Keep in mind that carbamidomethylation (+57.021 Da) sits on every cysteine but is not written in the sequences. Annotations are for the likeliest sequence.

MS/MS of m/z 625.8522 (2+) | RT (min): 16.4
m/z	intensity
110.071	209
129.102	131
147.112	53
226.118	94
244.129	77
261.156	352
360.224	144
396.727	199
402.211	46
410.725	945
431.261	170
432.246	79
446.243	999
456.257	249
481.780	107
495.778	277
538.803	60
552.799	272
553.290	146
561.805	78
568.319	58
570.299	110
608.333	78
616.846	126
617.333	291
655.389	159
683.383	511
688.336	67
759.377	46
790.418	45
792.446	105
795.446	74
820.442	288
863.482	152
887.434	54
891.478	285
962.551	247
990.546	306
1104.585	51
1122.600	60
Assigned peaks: 110.071 [immonium H]; 129.102 [y1-H2O]; 147.112 [y1]; 244.129 [y2-NH3]; 261.156 [y2]; 360.224 [y3]; 402.211 [b7-NH3^2+]; 410.725 [b7^2+]; 431.261 [y4]; 446.243 [b8^2+]; 456.257 [b4]; 495.778 [b9^2+]; 552.799 [b10^2+]; 568.319 [y5]; 570.299 [b5]; 616.846 [precursor-H2O^2+]; 617.333 [precursor-NH3^2+]; 655.389 [a6]; 683.383 [b6]; 792.446 [a7]; 795.446 [y7]; 820.442 [b7]; 863.482 [a8]; 891.478 [b8]; 962.551 [a9]; 990.546 [b9]; 1104.585 [b10]
Putative IDs:
  RALDNLHAVNK, 99%
Theoretical neutral mass: 1249.6891 Da; Error: +0.6 ppm; Share of listed intensity explained: 86%; Bond coverage: 7 of 10; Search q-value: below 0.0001
Apparently also in the isolation window: KGPGGPAPGAQAGAAAGAGQER, charge 3, m/z 625.99; its peaks: 688.336 [y7]; 759.377 [y8]; 790.418 [b10]; 887.434 [y10]

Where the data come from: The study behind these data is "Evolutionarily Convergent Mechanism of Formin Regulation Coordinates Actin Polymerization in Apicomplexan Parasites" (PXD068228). This one is from Toxoplasma gondii ME49. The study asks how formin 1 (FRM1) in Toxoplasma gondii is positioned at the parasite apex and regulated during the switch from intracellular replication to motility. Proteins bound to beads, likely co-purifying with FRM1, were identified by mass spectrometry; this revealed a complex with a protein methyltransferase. Recorded for this sample: strain: ME49; extract: in-gel tryptic digest. Peptides were generated by digestion with trypsin. Instrument: Orbitrap Eclipse.